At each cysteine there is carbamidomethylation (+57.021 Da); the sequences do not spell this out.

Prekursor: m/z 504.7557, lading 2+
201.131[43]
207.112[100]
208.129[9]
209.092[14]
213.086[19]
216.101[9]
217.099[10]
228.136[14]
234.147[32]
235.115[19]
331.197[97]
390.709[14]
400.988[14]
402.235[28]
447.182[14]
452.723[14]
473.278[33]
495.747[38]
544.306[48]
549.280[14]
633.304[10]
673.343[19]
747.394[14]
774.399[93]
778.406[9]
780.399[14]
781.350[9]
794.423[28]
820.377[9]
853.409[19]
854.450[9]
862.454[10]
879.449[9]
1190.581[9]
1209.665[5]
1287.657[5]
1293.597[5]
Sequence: SFTEAAAPSK (prob. 99%)
Formula: C44H69N11O16; Calculated mass: 1007.4924 Da; Intensity explained: 63%; Bond coverage: 7 of 9; Order not shown by the fragments: S1-F2, S9-K10
Peak labels:
201.131[43] ?
207.112[100] a2
208.129[9] ?
209.092[14] ?
213.086[19] ?
216.101[9] ?
217.099[10] b2-H2O
228.136[14] y5-H2O++
234.147[32] y2
235.115[19] ?
331.197[97] y3
390.709[14] ?
400.988[14] ?
402.235[28] y4
447.182[14] b4-H2O
452.723[14] y9-NH3++
473.278[33] y5
495.747[38] precursor-H2O++
544.306[48] y6
549.280[14] ?
633.304[10] ?
673.343[19] y7
747.394[14] ?
774.399[93] y8
778.406[9] ?
780.399[14] ?
781.350[9] ?
794.423[28] ?
820.377[9] ?
853.409[19] ?
854.450[9] ?
862.454[10] ?
879.449[9] ?
1190.581[9] ?
1209.665[5] ?
1287.657[5] ?
1293.597[5] ?

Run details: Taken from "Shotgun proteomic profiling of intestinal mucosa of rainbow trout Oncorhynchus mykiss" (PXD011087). The origin of the sample is Oncorhynchus mykiss. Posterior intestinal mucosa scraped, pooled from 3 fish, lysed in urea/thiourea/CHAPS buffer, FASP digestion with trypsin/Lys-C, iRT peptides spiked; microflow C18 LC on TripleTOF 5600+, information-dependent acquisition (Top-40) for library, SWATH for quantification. Sample conditions: material: posterior intestinal mucosa; treatment: Yersinia ruckeri biotype 1 (CSF007-82) bath exposure; time: 3 days post exposure; extract: FASP tryptic digest. Proteolysis: trypsin. Measurements were performed with TripleTOF 5600 as the instrument.